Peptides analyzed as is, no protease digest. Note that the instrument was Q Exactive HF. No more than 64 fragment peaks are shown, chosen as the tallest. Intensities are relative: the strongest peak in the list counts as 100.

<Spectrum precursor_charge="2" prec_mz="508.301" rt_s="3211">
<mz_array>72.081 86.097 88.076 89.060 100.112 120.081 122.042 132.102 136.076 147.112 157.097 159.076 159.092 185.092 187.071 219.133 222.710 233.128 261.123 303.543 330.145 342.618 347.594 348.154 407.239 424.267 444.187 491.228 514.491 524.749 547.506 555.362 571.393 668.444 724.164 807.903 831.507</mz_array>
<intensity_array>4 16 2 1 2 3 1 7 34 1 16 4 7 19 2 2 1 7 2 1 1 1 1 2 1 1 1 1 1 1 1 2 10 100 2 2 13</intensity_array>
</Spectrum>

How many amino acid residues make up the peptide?
The peptide has 9 residues.

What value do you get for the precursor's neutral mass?
Neutral mass = 2 × (m/z − 1.00728) = 1014.587 Da.

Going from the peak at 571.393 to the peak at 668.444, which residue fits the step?
Here the gap is 97.051, a match for proline (P) with its residue mass of 97.053.

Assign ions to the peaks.
- y1 +I, 132.102
- y5, 571.393
- y6 +P, 668.444
- y7 +Y, 831.507
- b2 +SP, 185.092
- b3 +Y, 348.154
- b3-H2O, 330.145
- a2, 157.097
- int(PY-CO), 233.128
- int(PY), 261.123
- int(PGLR), 424.267
- immonium L/I, 86.097
- immonium Y, 136.076

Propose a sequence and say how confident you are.
SPYPGLRLI
How sure: 99%
Alternative assignments: n/a

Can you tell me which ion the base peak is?
m/z 668.444 is labelled y6, which refers to the last 6 residues (PGLRLI), charge 1+.